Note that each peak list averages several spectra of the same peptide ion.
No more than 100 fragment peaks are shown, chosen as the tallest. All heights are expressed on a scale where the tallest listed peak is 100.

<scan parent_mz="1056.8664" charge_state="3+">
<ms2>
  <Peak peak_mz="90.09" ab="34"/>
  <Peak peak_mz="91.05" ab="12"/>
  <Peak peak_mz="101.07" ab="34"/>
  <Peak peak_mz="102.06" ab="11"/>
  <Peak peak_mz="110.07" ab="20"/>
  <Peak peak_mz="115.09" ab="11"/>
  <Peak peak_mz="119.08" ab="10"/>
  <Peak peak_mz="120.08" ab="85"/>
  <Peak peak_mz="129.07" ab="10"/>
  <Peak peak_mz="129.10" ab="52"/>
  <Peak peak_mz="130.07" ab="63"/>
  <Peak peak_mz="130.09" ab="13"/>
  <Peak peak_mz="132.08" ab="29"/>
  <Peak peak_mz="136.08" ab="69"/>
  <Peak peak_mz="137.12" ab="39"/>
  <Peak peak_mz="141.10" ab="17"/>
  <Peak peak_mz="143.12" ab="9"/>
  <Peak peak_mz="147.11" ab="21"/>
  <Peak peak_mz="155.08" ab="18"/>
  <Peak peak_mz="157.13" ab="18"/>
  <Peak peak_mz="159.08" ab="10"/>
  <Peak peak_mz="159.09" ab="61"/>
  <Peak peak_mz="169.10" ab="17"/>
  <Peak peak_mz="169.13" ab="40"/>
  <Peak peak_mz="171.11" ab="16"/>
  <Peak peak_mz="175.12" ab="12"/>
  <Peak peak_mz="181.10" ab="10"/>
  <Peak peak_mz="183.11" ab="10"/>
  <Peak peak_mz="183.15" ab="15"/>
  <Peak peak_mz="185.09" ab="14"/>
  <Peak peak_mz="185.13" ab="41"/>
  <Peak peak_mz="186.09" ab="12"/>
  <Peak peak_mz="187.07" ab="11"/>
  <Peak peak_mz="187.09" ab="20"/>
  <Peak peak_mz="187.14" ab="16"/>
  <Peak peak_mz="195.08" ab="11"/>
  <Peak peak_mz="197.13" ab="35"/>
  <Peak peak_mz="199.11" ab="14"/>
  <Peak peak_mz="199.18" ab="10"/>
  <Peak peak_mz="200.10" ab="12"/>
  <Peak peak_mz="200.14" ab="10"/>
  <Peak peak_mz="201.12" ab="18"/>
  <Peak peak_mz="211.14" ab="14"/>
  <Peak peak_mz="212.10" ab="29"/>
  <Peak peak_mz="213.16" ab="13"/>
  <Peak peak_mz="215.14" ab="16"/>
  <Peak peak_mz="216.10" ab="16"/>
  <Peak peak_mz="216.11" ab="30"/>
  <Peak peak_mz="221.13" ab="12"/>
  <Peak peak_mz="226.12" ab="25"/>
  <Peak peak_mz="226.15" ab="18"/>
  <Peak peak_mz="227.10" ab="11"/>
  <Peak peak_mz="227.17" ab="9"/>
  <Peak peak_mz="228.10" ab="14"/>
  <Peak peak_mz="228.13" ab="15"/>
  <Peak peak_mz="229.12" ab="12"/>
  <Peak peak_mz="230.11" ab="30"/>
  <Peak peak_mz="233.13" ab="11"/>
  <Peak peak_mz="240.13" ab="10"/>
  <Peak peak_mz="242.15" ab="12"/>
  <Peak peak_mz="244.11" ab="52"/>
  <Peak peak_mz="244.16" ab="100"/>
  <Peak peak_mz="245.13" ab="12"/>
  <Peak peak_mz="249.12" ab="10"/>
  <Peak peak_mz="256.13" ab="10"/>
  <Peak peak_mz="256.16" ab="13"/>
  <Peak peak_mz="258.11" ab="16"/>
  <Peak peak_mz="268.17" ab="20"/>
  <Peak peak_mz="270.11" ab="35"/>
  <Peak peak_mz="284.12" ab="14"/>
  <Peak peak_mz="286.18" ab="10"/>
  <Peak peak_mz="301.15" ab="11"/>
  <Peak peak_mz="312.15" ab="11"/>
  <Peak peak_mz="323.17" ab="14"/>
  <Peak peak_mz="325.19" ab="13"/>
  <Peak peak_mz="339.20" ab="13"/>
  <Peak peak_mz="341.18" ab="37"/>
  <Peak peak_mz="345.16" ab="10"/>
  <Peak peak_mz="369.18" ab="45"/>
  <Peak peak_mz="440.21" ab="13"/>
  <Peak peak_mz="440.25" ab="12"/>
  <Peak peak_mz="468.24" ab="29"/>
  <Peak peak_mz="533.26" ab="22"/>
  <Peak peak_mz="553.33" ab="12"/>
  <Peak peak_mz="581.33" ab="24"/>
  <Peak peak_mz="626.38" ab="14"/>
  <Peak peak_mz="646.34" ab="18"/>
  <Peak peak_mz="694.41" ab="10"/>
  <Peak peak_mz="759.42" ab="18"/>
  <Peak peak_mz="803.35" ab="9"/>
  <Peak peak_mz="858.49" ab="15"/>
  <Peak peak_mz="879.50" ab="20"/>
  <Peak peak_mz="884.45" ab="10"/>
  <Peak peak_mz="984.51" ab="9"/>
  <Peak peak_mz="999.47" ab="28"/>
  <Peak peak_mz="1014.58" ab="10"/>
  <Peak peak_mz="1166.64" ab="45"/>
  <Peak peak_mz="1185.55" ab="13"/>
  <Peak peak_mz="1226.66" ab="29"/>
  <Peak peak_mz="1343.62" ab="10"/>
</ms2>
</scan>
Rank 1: GWTPVSESRLDDWLTQAPDGVVLLSSDPK [0.90]
Elemental formula: C141H218N36O47
Calculated monoisotopic mass: 3167.5775 Da
Explained intensity: 35%
Protein match: Hydrogenase-1 operon protein HyaE (hyaE, P19931)
Protein positions: 18-46
Organism: Escherichia coli
Peaks accounted for:
101.07,Q immonium
102.06,E immonium
129.10,y1-H2O
130.09,y1-NH3
147.11,y1
159.09,W immonium
216.11,a2
226.15,y2-H2O
244.11,b2
244.16,y2
256.16,int. GVV
270.11,int. PDG
284.12,int. APD
301.15,int. TQA
341.18,y3-H2O
345.16,b3
369.18,int. PDGV
468.24,int. PDGVV
533.26,y5
581.33,int. PDGVVL
646.34,y6
759.42,y7
858.49,y8
1014.58,y10
1226.66,y12
1343.62,b12

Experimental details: Sampled organism(s): Escherichia coli. Fragmentation = HCD.